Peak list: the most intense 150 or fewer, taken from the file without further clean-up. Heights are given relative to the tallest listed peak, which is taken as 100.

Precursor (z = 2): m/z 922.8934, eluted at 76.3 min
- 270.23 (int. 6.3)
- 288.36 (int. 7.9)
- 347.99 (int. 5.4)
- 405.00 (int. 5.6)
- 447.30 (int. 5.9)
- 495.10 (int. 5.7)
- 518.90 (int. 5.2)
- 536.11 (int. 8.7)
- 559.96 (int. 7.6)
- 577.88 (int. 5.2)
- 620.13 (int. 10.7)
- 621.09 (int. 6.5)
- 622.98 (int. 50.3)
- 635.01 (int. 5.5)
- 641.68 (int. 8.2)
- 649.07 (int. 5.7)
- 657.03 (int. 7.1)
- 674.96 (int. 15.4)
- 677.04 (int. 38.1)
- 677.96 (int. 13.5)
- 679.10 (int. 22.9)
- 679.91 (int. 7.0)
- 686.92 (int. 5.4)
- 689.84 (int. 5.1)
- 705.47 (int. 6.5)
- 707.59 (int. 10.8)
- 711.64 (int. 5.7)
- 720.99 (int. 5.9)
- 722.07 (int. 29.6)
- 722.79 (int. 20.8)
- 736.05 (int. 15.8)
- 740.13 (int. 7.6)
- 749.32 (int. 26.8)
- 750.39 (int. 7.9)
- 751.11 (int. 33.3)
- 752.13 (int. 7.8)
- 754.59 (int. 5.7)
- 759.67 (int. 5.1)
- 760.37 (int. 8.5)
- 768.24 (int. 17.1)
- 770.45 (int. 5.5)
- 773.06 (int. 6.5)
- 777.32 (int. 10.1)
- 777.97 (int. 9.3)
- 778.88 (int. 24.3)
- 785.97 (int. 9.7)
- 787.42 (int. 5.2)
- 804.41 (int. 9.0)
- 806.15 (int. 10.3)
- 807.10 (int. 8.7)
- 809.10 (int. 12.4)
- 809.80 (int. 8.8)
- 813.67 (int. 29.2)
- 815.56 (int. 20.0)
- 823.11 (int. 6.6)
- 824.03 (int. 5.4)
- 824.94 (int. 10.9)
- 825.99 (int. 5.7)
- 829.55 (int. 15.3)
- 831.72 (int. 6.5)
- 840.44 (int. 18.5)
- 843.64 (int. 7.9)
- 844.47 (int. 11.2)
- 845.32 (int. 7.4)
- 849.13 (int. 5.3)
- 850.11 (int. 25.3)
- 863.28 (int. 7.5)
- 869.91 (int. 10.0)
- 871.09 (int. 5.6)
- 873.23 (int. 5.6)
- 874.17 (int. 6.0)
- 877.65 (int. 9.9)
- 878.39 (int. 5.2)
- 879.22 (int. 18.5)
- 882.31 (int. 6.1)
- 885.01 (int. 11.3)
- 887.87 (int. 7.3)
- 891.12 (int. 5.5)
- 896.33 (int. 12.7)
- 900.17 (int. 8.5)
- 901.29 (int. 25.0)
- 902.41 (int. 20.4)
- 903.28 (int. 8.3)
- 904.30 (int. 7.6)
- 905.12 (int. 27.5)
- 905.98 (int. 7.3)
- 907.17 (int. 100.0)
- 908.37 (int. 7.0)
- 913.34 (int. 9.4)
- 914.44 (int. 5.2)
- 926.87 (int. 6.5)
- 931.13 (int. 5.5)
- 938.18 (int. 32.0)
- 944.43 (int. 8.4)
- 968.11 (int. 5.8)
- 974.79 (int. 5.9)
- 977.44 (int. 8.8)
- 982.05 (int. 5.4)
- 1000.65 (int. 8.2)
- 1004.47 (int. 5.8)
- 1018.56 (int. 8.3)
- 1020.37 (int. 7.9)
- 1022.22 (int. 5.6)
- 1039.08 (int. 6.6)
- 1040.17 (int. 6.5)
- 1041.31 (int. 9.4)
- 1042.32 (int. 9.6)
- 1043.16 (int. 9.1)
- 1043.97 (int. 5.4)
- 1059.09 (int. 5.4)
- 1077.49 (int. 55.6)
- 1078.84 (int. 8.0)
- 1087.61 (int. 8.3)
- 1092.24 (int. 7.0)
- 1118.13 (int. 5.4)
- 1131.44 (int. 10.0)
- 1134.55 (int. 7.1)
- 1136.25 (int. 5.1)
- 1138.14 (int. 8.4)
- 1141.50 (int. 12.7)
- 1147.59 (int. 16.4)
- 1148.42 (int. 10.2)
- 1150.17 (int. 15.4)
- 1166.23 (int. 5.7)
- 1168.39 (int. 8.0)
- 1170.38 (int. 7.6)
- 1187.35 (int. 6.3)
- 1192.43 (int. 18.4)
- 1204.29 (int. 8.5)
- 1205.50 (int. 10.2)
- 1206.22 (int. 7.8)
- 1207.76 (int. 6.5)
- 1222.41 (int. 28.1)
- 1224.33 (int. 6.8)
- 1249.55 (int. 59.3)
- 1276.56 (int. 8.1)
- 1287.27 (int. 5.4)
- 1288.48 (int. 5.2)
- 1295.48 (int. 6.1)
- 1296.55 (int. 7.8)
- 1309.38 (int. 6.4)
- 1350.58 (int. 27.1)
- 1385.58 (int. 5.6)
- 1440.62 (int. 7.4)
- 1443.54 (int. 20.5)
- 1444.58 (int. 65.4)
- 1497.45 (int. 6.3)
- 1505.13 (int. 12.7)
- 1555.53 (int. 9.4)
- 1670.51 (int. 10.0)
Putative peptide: SMEFTGDGIGNLSMDDR, near certain
Mods: none | Formula: C74H117N21O30S2 | Monoisotopic mass: 1843.7717 Da | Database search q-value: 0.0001 | Precursor neutral mass: 1843.772 Da
Ions assigned: 405.00 is y3, 536.11 is y4, 622.98 is y5, 736.05 is y6, 850.11 is y7, 907.17 is y8, 1020.37 is y9, 1077.49 is y10, 1192.43 is y11, 1249.55 is y12, 1350.58 is y13, 1497.45 is y14, 749.32 is y14^2+, 813.67 is y15^2+, 879.22 is y16^2+, 347.99 is b3, 495.10 is b4, 768.24 is b7, 938.18 is b9, 1222.41 is b12, 1309.38 is b13, 1440.62 is b14, 1555.53 is b15, 1670.51 is b16, 635.01 is b6-H2O, 1092.24 is b11-NH3, 1204.29 is b12-H2O

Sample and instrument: Enzyme used for proteolysis: trypsin. The mass spectrometer used was Orbitrap Fusion Lumos, with CID as the fragmentation method. MS2 resolution: low (0.5 m/z tolerance).